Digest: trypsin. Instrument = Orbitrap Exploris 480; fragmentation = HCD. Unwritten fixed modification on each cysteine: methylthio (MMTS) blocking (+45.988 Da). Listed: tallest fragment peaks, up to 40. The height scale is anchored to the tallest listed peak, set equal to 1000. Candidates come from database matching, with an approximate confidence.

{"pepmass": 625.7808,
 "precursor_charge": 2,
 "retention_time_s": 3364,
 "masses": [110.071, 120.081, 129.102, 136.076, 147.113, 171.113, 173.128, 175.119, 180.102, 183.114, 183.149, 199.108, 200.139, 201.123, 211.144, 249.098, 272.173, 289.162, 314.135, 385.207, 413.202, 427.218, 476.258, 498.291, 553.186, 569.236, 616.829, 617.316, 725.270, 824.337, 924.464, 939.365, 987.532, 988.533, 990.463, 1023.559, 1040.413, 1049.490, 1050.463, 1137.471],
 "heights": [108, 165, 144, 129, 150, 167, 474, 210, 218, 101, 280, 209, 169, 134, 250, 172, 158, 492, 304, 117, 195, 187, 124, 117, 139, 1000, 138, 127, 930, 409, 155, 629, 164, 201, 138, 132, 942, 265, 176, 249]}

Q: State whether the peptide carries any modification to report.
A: No, none.

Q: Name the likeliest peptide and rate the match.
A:
  LPTDVTACDNR (confidence 99%)

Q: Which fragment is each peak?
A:
  569.236 y10++
  1040.413 y9
  725.270 y6
  939.365 y8
  289.162 y2
  173.128 internal VT-CO
  824.337 y7
  314.135 internal PTD
  183.149 a2
  211.144 b2
  1137.471 y10
  175.119 y1
  199.108 internal PT
  413.202 internal PTDV
  427.218 b4
  171.113 internal PT-CO
  553.186 y4
  201.123 internal VT
  183.114 internal VT-H2O